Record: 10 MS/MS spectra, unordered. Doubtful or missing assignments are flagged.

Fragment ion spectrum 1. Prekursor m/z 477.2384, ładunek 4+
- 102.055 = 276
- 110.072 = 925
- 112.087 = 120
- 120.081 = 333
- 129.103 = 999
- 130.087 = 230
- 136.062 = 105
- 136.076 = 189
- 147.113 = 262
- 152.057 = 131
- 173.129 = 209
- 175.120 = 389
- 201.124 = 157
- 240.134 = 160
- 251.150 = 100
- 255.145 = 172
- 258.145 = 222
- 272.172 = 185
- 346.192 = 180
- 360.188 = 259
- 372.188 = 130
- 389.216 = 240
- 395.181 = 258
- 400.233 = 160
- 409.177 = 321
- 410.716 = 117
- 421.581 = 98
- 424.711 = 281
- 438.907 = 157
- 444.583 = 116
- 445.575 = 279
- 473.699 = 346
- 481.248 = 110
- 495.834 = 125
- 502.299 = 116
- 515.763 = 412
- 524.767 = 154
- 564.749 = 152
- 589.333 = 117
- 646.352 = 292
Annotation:
| m/z | ion |
|---|---|
| 147.113 | y1 +K |
| 389.216 | y3 +NQ |
| 502.299 | y4 +L |
| 589.333 | y5 +S |
| 646.352 | y6 +G |
| 409.177 | b6^2+ |
| 473.699 | b7^2+ +E |
| 129.103 | y1-H2O |
| 130.087 | y1-NH3 |
| 258.145 | y2-NH3 |
| 372.188 | y3-NH3 |
| 360.188 | b6-H3PO4^2+ |
| 424.711 | b7-H3PO4^2+ |
| 481.248 | b8-H3PO4^2+ |
| 524.767 | b9-H3PO4^2+ |
| 564.749 | b9-H2O^2+ |
| 173.129 | int LS-CO |
| 201.124 | int LS |
| 102.055 | imm E |
| 110.072 | imm H |
| 112.087 | imm R-NH3 |
Possible sequences:
- RRS(ph)AEHELSLGSLNQK via the M+1 peak - 0.99

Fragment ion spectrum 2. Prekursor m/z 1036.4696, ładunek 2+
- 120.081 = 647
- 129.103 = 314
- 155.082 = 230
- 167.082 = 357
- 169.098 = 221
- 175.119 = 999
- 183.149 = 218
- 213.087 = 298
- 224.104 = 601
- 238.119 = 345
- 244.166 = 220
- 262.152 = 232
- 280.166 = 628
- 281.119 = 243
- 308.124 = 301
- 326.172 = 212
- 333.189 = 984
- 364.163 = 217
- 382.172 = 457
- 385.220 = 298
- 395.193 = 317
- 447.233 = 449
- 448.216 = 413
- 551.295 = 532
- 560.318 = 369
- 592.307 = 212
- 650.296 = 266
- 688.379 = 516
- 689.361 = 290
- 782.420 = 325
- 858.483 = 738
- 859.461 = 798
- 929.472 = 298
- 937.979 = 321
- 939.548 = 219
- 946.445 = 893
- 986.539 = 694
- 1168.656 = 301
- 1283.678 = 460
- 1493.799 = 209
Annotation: -
Possible sequences: unassigned

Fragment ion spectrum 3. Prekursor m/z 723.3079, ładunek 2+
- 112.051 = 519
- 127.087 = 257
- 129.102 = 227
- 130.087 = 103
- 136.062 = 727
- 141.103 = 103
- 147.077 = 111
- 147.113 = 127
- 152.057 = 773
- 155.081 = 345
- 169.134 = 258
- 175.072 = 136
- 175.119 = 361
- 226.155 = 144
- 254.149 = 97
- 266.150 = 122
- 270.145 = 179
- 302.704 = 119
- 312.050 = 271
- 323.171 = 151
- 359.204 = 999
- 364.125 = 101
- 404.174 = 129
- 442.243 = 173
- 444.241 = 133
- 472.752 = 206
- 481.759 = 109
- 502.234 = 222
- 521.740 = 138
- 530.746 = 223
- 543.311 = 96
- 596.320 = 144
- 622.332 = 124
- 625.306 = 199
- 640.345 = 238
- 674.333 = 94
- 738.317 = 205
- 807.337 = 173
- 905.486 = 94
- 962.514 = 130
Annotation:
| m/z | ion |
|---|---|
| 175.119 | y1 +R |
| 359.204 | y3 +PS |
| 738.317 | y6 +PTT(ph) |
| 175.072 | b2 +SS |
| 640.345 | y6-H3PO4 |
| 807.337 | y7-H3PO4 |
| 404.174 | y7-H3PO4^2+ |
| 502.234 | y9-H3PO4^2+ |
| 530.746 | y10-H3PO4^2+ |
| 270.145 | b3-H2O |
| 147.077 | a2 |
| 254.149 | int GPV |
| 364.125 | int PVS(ph) |
Possible sequences:
- SSIGPVS(ph)PTT(ph)PSR - 0.85
- SSIGPVS(ph)PT(ph)TPSR - 0.15

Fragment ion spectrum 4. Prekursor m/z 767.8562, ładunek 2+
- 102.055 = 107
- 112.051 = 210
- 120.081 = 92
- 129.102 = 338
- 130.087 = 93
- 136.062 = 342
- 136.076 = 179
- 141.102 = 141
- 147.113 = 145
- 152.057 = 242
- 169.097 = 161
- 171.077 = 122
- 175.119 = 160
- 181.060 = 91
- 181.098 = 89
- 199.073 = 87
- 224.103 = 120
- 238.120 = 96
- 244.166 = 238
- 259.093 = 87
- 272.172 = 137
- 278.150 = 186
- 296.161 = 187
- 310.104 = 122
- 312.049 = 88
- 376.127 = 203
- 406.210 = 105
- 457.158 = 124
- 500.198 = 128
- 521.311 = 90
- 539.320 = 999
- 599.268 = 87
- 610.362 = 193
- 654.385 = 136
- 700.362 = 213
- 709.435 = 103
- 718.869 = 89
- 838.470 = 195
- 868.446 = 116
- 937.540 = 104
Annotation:
| m/z | ion |
|---|---|
| 147.113 | y1 +K |
| 244.166 | y2 +P |
| 539.320 | y5 +PPT |
| 610.362 | y6 +A |
| 709.435 | y7 +V |
| 838.470 | y8 +E |
| 937.540 | y9 +V |
| 129.102 | y1-H2O |
| 130.087 | y1-NH3 |
| 521.311 | y5-H2O |
| 500.198 | b5-H3PO4 |
| 599.268 | b6-H3PO4 |
| 718.869 | precursor-H3PO4^2+ |
| 278.150 | int PPT-H2O |
| 296.161 | int PPT |
| 102.055 | imm E |
Possible sequences:
- AS(ph)TEEVEVAPPTPK - 0.55
- AST(ph)EEVEVAPPTPK - 0.45

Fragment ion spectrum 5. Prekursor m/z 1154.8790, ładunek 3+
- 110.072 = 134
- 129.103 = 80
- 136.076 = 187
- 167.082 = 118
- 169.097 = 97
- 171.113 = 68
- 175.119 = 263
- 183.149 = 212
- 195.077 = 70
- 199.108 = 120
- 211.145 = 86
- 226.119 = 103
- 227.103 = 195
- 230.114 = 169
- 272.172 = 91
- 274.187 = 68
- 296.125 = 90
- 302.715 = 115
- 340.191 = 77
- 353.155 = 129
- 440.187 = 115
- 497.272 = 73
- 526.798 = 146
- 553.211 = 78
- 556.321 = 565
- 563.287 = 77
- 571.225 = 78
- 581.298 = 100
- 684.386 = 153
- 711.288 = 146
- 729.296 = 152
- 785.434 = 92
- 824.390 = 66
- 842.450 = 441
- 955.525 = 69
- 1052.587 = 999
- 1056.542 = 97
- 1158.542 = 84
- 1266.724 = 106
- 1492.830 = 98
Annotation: -
Possible sequences: none found

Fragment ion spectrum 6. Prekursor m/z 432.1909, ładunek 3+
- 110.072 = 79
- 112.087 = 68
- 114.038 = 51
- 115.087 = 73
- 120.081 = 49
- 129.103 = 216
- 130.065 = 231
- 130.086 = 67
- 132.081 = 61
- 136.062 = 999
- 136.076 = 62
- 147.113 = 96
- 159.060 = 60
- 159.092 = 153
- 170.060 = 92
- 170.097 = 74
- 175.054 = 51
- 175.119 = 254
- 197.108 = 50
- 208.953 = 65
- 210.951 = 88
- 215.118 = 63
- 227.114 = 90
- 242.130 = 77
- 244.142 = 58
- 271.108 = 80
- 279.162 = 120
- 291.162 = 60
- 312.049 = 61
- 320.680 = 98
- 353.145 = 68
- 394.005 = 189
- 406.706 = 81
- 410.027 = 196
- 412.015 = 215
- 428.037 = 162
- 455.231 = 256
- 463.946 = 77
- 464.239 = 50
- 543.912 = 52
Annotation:
| m/z | ion |
|---|---|
| 175.119 | y1 +R |
| 279.162 | y4^2+ +PER |
| 320.680 | y5-H3PO4^2+ |
| 406.706 | y7-H3PO4^2+ |
| 455.231 | y8-H3PO4^2+ |
| 112.087 | imm R-NH3 |
| 159.092 | imm W |
Possible sequences:
- WTPGDT(ph)PERR - 0.95

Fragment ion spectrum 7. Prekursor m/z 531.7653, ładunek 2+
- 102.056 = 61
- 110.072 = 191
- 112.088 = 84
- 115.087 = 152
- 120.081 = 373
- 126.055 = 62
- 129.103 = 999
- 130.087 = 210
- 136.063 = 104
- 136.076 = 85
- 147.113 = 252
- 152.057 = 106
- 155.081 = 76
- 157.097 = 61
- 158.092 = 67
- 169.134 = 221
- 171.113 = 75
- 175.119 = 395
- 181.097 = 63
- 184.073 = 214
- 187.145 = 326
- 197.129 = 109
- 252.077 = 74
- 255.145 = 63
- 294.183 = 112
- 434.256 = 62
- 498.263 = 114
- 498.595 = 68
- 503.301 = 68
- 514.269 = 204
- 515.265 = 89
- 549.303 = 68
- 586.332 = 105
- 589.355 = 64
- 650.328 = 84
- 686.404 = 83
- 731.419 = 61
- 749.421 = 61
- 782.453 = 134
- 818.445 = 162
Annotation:
| m/z | ion |
|---|---|
| 147.113 | y1 +K |
| 294.183 | y2 +F |
| 503.301 | b5 |
| 129.103 | y1-H2O |
| 130.087 | y1-NH3 |
| 549.303 | y5-H3PO4 |
| 749.421 | y7-H3PO4 |
| 818.445 | b8-H3PO4 |
| 120.081 | imm F |
Possible sequences:
- KSSISS(ph)VFK - 0.50
- KSSIS(ph)SVFK - 0.30
- KSS(ph)ISSVFK - 0.10
- KS(ph)SISSVFK - 0.05

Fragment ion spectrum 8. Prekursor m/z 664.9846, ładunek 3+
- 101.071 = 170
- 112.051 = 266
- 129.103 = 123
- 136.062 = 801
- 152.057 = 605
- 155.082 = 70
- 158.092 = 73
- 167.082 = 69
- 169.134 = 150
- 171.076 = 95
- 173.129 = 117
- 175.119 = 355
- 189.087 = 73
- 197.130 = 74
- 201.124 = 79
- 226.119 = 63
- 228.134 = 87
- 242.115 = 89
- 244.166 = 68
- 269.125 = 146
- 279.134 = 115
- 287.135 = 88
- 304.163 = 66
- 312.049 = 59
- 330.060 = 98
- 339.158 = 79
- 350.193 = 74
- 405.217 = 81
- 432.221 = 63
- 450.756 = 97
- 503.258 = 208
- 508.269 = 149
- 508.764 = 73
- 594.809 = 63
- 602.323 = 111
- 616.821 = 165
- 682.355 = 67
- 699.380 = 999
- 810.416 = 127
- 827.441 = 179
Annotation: -
Possible sequences: not identified

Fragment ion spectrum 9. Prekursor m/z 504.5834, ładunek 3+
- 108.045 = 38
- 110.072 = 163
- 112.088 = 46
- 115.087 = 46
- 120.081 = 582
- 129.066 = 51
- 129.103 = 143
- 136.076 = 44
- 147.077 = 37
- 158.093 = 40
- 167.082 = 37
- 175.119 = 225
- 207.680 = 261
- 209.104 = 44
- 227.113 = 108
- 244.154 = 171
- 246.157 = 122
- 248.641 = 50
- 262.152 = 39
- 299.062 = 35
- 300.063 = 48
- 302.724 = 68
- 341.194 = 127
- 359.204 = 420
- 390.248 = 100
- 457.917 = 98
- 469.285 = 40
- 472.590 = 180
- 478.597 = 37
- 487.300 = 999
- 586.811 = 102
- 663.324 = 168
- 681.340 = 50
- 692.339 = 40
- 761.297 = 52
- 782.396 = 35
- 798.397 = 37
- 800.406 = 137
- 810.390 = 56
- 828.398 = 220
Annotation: -
Possible sequences: unknown

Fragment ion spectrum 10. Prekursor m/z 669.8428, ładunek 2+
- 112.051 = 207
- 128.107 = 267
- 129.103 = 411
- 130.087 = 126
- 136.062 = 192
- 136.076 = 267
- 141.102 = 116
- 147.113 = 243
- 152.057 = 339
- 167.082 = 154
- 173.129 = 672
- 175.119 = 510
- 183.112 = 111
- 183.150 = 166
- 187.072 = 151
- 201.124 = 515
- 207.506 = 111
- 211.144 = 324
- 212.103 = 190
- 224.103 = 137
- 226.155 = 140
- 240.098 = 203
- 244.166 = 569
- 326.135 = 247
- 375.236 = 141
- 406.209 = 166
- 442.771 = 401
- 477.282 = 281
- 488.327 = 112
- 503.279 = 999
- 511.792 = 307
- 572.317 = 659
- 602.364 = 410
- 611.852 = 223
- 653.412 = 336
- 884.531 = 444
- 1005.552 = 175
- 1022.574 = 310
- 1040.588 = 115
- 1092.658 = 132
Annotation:
| m/z | ion |
|---|---|
| 175.119 | y1 +R |
| 375.236 | y3 +SI |
| 602.364 | y5 +NL |
| 884.531 | y8 +PGK |
| 442.771 | y8^2+ |
| 201.124 | b2 +VT |
| 477.282 | y9-H3PO4^2+ |
| 1040.588 | y10-H3PO4 |
| 183.112 | b2-H2O |
| 173.129 | a2 |
Possible sequences:
- VTSS(ph)PGKNLSIR - 0.98

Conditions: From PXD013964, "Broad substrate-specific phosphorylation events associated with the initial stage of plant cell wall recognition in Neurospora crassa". Material from Neurospora crassa was analysed. Mycelia lysed, reduced, alkylated, trypsin digested, C18 desalted; 200 µg peptides enriched for phosphopeptides by Fe3+-NTA IMAC; label-free LC-MS/MS on Q Exactive (HF) for global and phospho-proteome.